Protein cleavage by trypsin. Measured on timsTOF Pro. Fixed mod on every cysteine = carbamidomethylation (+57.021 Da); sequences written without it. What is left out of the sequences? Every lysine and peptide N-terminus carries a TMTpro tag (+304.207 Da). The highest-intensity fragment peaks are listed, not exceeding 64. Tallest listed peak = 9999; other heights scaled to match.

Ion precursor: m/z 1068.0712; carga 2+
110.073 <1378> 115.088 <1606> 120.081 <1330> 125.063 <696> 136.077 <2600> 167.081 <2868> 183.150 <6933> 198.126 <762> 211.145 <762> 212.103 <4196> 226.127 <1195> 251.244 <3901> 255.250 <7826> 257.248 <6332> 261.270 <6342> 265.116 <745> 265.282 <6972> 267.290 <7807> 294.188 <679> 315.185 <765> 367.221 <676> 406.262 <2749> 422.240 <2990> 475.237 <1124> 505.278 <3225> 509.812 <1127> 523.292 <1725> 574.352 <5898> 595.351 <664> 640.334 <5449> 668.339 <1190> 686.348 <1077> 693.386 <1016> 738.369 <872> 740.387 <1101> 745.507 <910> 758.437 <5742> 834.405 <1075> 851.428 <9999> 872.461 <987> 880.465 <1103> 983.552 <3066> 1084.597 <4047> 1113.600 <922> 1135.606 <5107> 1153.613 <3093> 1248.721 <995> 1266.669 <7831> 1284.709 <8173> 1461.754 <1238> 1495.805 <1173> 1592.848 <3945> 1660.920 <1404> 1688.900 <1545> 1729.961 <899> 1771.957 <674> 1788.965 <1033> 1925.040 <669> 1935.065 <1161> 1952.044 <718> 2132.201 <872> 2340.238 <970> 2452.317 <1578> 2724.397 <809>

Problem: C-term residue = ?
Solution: Phenylalanine, i.e. F.

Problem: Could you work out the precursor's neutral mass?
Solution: Subtract 1.00728 from the m/z and multiply the result by 2: 2134.128 Da.

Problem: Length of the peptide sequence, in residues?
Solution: Length: 17 residues.

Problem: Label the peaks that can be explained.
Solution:
ion	m/z
imm F	120.08
imm Y	136.08
b1+	406.26
internal LPNP	422.24
b3+	574.35
y5+	640.33
internal PNPITY	686.35
b5+	758.44
y7-NH3+	834.41
y7+	851.43
b7+	983.55
b8+	1084.60
b9-H2O+	1153.61
b10+	1284.71
b12+	1495.81
b13+	1592.85
b15-H2O+	1788.97
b16-H2O+	1952.04

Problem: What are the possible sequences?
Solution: TPAPSPQTSLPNPITYF
Chance of being right: 0.99
Other possibilities: none in contention

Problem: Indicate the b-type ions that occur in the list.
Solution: b1, b3, b5, b7, b8, b10, b12 and b13.